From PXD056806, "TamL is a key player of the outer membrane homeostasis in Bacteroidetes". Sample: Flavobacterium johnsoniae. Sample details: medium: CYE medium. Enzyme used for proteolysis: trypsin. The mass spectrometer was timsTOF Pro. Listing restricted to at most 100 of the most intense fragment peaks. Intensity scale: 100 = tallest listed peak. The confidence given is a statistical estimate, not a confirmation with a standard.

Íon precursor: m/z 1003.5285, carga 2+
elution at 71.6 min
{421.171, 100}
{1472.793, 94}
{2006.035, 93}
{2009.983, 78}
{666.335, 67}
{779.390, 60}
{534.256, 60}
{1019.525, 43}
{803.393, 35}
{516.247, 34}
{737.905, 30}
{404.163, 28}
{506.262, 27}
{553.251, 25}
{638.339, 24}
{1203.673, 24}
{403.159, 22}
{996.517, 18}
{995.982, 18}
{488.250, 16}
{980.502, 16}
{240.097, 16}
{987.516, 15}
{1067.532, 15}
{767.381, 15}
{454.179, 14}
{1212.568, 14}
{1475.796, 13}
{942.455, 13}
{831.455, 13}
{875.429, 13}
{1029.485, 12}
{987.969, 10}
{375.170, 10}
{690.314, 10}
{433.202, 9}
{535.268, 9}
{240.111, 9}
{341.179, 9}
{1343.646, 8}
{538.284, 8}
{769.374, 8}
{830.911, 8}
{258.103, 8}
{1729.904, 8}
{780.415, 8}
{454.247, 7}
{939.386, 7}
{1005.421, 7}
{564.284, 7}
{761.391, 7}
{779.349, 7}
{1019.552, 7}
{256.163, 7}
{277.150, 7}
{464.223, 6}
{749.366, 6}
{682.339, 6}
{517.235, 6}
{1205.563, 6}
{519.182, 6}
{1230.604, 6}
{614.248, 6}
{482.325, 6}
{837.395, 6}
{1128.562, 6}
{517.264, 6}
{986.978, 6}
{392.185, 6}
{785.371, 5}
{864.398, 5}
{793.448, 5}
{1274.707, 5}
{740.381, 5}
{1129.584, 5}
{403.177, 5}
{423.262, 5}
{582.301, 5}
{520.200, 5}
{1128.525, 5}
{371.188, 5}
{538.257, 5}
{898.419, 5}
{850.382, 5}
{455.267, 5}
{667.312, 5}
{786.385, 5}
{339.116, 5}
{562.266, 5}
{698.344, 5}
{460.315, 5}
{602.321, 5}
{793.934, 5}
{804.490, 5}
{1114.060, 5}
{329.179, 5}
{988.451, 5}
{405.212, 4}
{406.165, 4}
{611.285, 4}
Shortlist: {"EQYIPTAAISTNGAELLSK": 0.90}
Mods: none | Molecular formula: C88H144N22O31 | Precursor mass error: +2.8 ppm | Explained intensity: 42% | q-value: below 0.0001 | Measured neutral mass: 2005.042 Da | Order taken from the database: E1-Q2, P5-T6, A8-I9, S10-T11, N12-E15, L16-K19
Peak assignments:
b2-18 240.097
b2 258.103
b3-18 403.159
internal QYI 405.212
b3 421.171
y4 460.315
a4 506.262
b4-18 516.247
b4-17 517.235
b4 534.256
y12(2+) 602.321
b7-18 785.371
y16(2+) 793.448
b7 803.393
y8 831.455
b9 987.516
y10 1019.525
y12 1203.673
y13 1274.707
y15 1472.793
precursor 2006.035